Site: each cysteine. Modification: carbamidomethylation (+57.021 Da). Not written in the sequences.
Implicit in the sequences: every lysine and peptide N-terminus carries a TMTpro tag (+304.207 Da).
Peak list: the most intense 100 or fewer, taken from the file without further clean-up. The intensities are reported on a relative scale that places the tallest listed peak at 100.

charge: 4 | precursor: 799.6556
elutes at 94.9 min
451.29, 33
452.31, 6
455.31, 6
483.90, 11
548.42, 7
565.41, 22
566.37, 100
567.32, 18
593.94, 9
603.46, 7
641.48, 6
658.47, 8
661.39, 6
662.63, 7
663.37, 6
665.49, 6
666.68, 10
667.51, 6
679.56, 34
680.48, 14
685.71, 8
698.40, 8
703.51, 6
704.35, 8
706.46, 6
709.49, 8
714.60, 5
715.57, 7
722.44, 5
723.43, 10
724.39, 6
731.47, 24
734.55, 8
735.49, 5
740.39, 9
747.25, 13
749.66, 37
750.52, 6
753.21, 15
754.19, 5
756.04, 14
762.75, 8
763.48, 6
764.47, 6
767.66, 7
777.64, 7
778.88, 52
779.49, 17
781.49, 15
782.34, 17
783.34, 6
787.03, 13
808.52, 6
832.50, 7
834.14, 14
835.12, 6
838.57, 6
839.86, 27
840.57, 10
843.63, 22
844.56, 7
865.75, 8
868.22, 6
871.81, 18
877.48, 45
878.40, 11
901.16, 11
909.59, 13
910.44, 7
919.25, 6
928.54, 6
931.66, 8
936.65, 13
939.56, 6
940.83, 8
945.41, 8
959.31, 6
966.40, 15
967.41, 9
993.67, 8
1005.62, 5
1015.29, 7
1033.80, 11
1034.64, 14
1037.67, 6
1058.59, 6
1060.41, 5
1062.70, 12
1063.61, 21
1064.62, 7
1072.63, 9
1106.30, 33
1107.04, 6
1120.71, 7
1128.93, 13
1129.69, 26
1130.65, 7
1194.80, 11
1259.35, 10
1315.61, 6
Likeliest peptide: SFLADAGYGEQELDANSALMELDK, 99%
Modifications: only the fixed ones | Monoisotopic mass: 3194.5939 Da | Precursor mass error: -0.2 ppm | Bond coverage: 17 of 23 | Protein match: Integrator complex subunit 7 (INTS7, Q9NVH2) | Taxon: Homo sapiens | Residues the ladder does not order: S1-A4, E10-E12, S17-A18
Fragment matches:
  451.29 y1
  452.31 y1 isotope
  548.42 y2-H2O
  566.37 y2
  567.32 y2 isotope
  679.56 y3
  680.48 y3 isotope
  723.43 b4
  724.39 b4 isotope
  756.04 y11 2+
  787.03 b12 2+
  808.52 y4
  838.57 b5
  843.63 b13 2+
  901.16 b14 2+
  909.59 b6
  910.44 b6 isotope
  936.65 b15 2+
  939.56 y5
  966.40 b7
  967.41 b7 isotope
  993.67 b16 2+
  1005.62 y15 2+
  1063.61 b18-H2O 2+
  1072.63 b18 2+
  1129.69 b8
  1130.65 b8 isotope
  1194.80 b20 2+
  1259.35 b21 2+

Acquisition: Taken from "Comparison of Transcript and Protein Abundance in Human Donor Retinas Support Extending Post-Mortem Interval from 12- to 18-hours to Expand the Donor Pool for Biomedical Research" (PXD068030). Taxonomy: Homo sapiens. Experimental condition: material: retina (macular punch inferior to fovea); mixed in multiplex: post-mortem interval 12 h and 18 h, 7 donors; fraction: high pH fraction 24% acetonitrile. Proteins were proteolysed with trypsin. Data were collected with CID fragmentation on Orbitrap Eclipse. Fragment tolerance: 0.5 m/z.